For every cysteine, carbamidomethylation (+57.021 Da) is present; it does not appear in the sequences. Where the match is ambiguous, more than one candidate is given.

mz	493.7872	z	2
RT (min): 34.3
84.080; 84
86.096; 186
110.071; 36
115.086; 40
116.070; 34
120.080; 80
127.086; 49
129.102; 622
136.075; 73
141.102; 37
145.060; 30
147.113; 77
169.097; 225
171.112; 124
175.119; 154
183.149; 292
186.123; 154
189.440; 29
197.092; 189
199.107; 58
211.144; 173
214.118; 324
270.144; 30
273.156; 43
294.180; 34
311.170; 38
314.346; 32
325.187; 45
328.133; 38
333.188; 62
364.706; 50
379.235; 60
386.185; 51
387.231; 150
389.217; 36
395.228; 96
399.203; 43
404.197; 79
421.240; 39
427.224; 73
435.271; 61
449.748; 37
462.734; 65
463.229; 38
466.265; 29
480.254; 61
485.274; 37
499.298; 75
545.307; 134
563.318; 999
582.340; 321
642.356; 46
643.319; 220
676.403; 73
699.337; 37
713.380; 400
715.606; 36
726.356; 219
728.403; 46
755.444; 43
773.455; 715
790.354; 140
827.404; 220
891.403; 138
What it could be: {"VNPLPATFK": "99%"}
PTMs: none; Calculated monoisotopic mass: 985.5597 Da; Mass error: +0.2 ppm; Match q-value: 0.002; Specificity: one end was not made by the enzyme; Order taken from the database: V1-N2
What each peak is: 84.080 imm(K-17), 86.096 imm(L/I), 120.080 imm(F), 129.102 y1-18, 141.102 PA-28 internal, 147.113 y1, 169.097 PA internal, 183.149 PL-28 internal, 186.123 a2, 197.092 b2-17, 211.144 PL internal, 214.118 b2, 270.144 PAT internal, 273.156 y5-18^2+, 294.180 y2, 311.170 b3, 325.187 NPL internal, 379.235 PLPA internal, 387.231 y7^2+, 395.228 y3, 466.265 y4, 485.274 precursor-17^2+, 545.307 y5-18, 563.318 y5, 676.403 y6, 755.444 y7-18, 773.455 y7

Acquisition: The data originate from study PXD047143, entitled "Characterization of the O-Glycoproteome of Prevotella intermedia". Origin (species): Prevotella intermedia ATCC 25611 = DSM 20706. Proteins were proteolysed with trypsin. The mass spectrometer used for acquisition was Orbitrap Fusion Lumos.